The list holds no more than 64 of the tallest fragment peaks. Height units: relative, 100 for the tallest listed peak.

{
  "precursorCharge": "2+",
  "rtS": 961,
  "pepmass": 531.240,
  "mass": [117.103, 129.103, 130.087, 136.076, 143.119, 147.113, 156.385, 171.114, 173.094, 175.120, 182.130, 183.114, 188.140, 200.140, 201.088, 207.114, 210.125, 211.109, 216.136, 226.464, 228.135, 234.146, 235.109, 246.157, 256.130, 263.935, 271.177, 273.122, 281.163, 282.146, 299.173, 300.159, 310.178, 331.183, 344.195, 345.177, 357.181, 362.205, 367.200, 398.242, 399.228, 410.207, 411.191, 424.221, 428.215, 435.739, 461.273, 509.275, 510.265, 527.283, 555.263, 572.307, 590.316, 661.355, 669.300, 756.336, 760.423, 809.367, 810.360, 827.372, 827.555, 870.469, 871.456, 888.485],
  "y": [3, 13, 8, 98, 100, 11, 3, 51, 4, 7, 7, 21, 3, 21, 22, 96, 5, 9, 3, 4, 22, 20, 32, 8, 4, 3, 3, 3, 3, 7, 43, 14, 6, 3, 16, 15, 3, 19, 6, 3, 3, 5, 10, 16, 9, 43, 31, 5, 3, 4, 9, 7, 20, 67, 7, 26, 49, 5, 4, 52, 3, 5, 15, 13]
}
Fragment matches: 147.113 is y1, 310.178 is y2, 367.200 is y3, 424.221 is y4, 555.263 is y5, 669.300 is y6, 756.336 is y7, 827.372 is y8, 235.109 is b2, 129.103 is y1-H2O, 130.087 is y1-NH3, 809.367 is y8-H2O, 810.360 is y8-NH3, 207.114 is a2, 273.122 is int ASN, 136.076 is Y immonium
Candidate peptides:
1) AYASNMGGYK: 0.99
PTMs: none | Formula: C46H68N12O15S | Calculated monoisotopic mass: 1060.4648 Da | Explained intensity: 35% | Bond coverage: 8 of 9 | Precursor neutral mass: 1060.465 Da | Residues the ladder does not order: A1-Y2

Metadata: Proteolysis: trypsin. Spectra were acquired by HCD fragmentation.